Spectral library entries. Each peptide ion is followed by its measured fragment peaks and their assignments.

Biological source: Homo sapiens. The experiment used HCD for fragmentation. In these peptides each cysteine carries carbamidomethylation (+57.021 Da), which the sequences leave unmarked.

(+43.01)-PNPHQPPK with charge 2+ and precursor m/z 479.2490
#1 110.072	10 (imm. H)
#2 112.051	12
#3 113.071	75 (a1)
#4 120.081	49
#5 129.103	42 (y1-H2O)
#6 130.086	25 (y1-NH3)
#7 136.062	7
#8 136.076	7
#9 141.066	82 (b1)
#10 147.113	38 (y1)
#11 167.082	10
#12 171.113	6
#13 184.108	14 (int NP-CO)
#14 193.885	10
#15 199.108	12
#16 210.124	6
#17 212.103	51 (int NP)
#18 213.123	6
#19 226.155	9 (y2-H2O)
#20 227.103	12
#21 235.119	24 (int PH)
#22 238.083	11 (b2-NH3)
#23 244.166	39 (y2)
#24 255.109	21 (b2)
#25 266.125	6 (int HQ)
#26 294.182	11
#27 303.672	14 (y5++)
#28 323.207	9 (y3-H2O)
#29 341.219	94 (y3)
#30 352.198	41 (y6++)
#31 363.178	26 (int PHQ)
#32 391.172	5
#33 400.224	14
#34 409.219	10 (y7++)
#35 414.213	8
#36 428.219	12
#37 449.233	15
#38 451.267	6 (y4-H2O)
#39 452.250	17 (y4-NH3)
#40 457.746	48
#41 466.278	6
#42 469.277	11 (y4)
#43 470.736	6 (prec-NH3++)
#44 471.209	11 (b4-H2O)
#45 477.221	6 (int NPHQ)
#46 494.199	7
#47 551.222	18
#48 557.248	6
#49 568.246	7
#50 574.274	14
#51 597.774	9
#52 606.336	12 (y5)
#53 617.280	15 (b5)
#54 620.242	6
#55 637.270	7
#56 665.265	59
#57 702.386	9
#58 703.389	100 (y6)
#59 758.376	6
#60 784.336	20
#61 794.340	5
#62 812.331	16
#63 817.434	11 (y7)
#64 828.402	23
Certainty: 99%

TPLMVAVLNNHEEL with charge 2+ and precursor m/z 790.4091
#1 110.071	8 (imm. H)
#2 120.081	7
#3 129.102	9
#4 130.086	5
#5 136.075	12
#6 147.113	4
#7 165.101	5
#8 169.133	10
#9 171.112	38 (a2)
#10 181.096	9 (b2-H2O)
#11 183.149	48 (int PL-CO)
#12 199.107	28 (b2)
#13 201.122	5
#14 211.143	52 (int PL)
#15 217.136	12 (int LM-CO)
#16 226.157	5
#17 231.115	6 (int MV)
#18 245.130	13 (int LM)
#19 252.108	6 (int NH)
#20 267.108	10 (int HE)
#21 294.180	41 (b3-H2O)
#22 312.191	100 (b3)
#23 323.206	6
#24 342.183	49 (int PLM)
#25 348.140	11
#26 367.231	10
#27 413.258	7
#28 415.238	25 (a4)
#29 416.963	5
#30 421.587	6
#31 433.112	5
#32 441.252	11 (int PLMV)
#33 443.230	41 (b4)
#34 451.240	8
#35 495.188	8
#36 512.288	8 (int PLMVA)
#37 524.293	18 (b5-H2O)
#38 527.240	39 (y4)
#39 528.256	6
#40 542.296	9 (b5)
#41 595.323	23 (b6-H2O)
#42 608.280	12
#43 611.348	10
#44 624.238	10
#45 632.326	7
#46 641.290	8 (y5)
#47 649.337	9
#48 650.346	13
#49 707.334	9
#50 755.330	13 (y6)
#51 778.383	24
#52 820.461	7
#53 851.400	10
#54 868.414	25 (y7)
#55 877.438	9
#56 879.443	7
#57 907.424	12
#58 967.482	31 (y8)
#59 1006.481	9
#60 1022.483	9
#61 1038.520	66 (y9)
#62 1121.567	20
#63 1137.580	33 (y10)
#64 1268.635	10 (y11)
Certainty: 99%